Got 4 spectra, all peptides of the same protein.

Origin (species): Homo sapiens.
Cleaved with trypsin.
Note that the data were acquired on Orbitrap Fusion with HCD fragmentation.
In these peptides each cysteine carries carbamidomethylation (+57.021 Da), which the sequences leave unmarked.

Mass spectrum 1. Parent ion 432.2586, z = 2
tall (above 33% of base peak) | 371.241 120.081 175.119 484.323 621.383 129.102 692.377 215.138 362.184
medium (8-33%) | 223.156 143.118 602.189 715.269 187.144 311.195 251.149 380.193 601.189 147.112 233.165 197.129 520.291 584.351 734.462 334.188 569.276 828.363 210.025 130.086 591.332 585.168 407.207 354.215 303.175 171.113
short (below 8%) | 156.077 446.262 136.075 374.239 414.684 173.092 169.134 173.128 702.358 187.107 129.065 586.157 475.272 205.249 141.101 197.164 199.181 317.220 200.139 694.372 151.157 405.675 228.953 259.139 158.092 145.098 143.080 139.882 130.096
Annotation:
| m/z | ion |
|---|---|
| 175.119 | y_1 +R |
| 371.241 | y_3 +PV |
| 484.323 | y_4 +I |
| 621.383 | y_5 +H |
| 311.195 | y_5^2 |
| 734.462 | y_6 +I |
| 380.193 | b_3 +EIH |
| 158.092 | y_1-NH3 |
| 354.215 | y_3-NH3 |
| 362.184 | b_3-H2O |
| 215.138 | a_2 |
Candidate sequences: {"EIHIPVR": "99%"}

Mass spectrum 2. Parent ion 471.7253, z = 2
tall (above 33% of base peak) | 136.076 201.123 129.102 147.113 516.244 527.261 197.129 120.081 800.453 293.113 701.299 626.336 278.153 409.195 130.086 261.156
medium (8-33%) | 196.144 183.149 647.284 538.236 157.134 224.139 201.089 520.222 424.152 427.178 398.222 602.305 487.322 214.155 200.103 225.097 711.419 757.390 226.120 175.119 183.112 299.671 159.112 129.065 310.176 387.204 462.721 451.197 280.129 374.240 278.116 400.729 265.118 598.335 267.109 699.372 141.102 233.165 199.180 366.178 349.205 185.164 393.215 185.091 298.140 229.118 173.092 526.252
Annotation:
| m/z | ion |
|---|---|
| 147.113 | y_1 +K |
| 278.153 | y_2 +M |
| 409.195 | y_3 +M |
| 538.236 | y_4 +E |
| 701.299 | y_5 +Y |
| 129.102 | y_1-H2O |
| 130.086 | y_1-NH3 |
| 520.222 | y_4-H2O |
| 224.139 | b_2-H2O |
| 387.204 | b_3-H2O |
| 516.244 | b_4-H2O |
| 647.284 | b_5-H2O |
| 214.155 | a_2 |
| 462.721 | precursor-H2O^2 |
| 424.152 | YEM internal |
| 136.076 | immonium Y |
Candidate sequences: {"QLYEMMK": "99%"}

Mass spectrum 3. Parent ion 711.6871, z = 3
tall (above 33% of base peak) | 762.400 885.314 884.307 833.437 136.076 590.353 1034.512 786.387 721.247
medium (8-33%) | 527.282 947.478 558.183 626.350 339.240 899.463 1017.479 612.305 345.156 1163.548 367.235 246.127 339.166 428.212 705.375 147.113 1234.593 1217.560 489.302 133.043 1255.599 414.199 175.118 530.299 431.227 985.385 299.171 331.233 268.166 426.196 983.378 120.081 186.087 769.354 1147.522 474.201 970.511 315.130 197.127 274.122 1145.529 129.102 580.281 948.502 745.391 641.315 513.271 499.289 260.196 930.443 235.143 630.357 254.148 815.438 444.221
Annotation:
| m/z | ion |
|---|---|
| 147.113 | y_1 +K |
| 260.196 | y_2 +I |
| 331.233 | y_3 +A |
| 489.302 | y_5 +GT |
| 590.353 | y_6 +T |
| 705.375 | y_7 +D |
| 762.400 | y_8 +G |
| 833.437 | y_9 +A |
| 947.478 | y_10 +N |
| 1034.512 | y_11 +S |
| 1163.548 | y_12 +E |
| 1234.593 | y_13 +A |
| 299.171 | b_3 +IGQ |
| 428.212 | b_4 +E |
| 527.282 | b_5 +V |
| 626.350 | b_6 +V |
| 786.387 | b_7 +C |
| 899.463 | b_8 +L |
| 970.511 | b_9 +A |
| 129.102 | y_1-H2O |
| 930.443 | y_10-NH3 |
| 1017.479 | y_11-NH3 |
| 1145.529 | y_12-H2O |
| 1217.560 | y_13-NH3 |
| 769.354 | b_7-NH3 |
| 499.289 | a_5 |
| 186.087 | GQ internal |
| 246.127 | CL-CO internal |
| 274.122 | CL internal |
| 315.130 | GQE internal |
| 345.156 | CLA internal |
| 414.199 | GQEV internal |
| 474.201 | CLAE internal |
| 133.043 | immonium C(cam) |
Candidate sequences: {"IGQEVVCLAESNAGDTGTAIK": "99%"}

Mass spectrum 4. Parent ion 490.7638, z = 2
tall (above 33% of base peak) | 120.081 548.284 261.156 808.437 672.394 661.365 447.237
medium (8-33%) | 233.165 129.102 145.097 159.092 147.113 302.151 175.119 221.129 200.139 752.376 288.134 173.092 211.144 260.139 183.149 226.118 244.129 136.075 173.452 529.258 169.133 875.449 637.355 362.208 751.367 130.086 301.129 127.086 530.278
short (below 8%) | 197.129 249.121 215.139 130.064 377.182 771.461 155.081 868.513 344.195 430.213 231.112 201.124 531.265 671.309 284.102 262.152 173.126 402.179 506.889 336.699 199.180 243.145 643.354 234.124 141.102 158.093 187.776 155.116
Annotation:
| m/z | ion |
|---|---|
| 147.113 | y_1 +K |
| 261.156 | y_2 +N |
| 447.237 | y_3 +W |
| 548.284 | y_4 +T |
| 661.365 | y_5 +I |
| 808.437 | y_6 +F |
| 173.092 | b_2 +AT |
| 129.102 | y_1-H2O |
| 130.086 | y_1-NH3 |
| 243.145 | y_2-H2O |
| 244.129 | y_2-NH3 |
| 430.213 | y_3-NH3 |
| 530.278 | y_4-H2O |
| 643.354 | y_5-H2O |
| 155.081 | b_2-H2O |
| 302.151 | b_3-H2O |
| 145.097 | a_2 |
| 197.129 | IT-H2O internal |
| 215.139 | IT internal |
| 260.139 | TW-CO internal |
| 288.134 | TW internal |
| 301.129 | WN internal |
| 362.208 | TFI internal |
| 402.179 | TWN internal |
| 120.081 | immonium F |
| 159.092 | immonium W |
Candidate sequences: {"ATFITWNK": "99%"}

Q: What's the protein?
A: Glycerol kinase 5 (GK5, Q6ZS86).

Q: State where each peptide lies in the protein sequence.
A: ATFITWNK (99-106), IGQEVVCLAESNAGDTGTAIK (324-344), QLYEMMK (419-425), EIHIPVR (427-433).

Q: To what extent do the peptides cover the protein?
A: The peptides include 43 of the 529 residues of the protein (8%).